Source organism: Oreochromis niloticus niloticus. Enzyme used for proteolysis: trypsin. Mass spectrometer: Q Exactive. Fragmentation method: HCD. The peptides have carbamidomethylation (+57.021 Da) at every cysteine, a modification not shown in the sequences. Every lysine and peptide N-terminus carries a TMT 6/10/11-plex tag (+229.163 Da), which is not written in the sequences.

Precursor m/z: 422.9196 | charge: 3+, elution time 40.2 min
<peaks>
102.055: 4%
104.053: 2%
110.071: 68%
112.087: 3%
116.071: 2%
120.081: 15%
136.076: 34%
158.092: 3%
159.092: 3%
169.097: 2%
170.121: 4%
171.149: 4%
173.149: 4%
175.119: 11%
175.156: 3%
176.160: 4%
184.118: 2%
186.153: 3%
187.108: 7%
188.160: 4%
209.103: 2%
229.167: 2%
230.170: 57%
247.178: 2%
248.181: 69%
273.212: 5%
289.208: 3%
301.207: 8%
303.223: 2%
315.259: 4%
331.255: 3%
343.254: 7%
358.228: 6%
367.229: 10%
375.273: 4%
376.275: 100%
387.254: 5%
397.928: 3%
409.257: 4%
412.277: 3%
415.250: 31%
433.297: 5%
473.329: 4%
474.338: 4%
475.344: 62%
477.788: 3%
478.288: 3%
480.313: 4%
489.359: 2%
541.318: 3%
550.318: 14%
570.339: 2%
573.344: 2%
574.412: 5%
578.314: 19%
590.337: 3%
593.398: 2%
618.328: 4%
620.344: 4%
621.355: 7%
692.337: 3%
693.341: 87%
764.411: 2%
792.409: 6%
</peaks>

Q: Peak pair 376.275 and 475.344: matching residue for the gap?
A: The gap equals 99.069 and corresponds to valine (V), which has a residue mass of 99.068.

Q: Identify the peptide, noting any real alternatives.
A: AGGYDVVK [secure, 99%]

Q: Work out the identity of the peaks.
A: {"376.275": "y1", "475.344": "y2", "574.412": "y3", "301.207": "b1", "358.228": "b2", "415.250": "b3", "578.314": "b4", "693.341": "b5", "792.409": "b6", "273.212": "a1", "387.254": "a3", "550.318": "a4", "764.411": "a6", "136.076": "imm Y", "230.170": "tag ion"}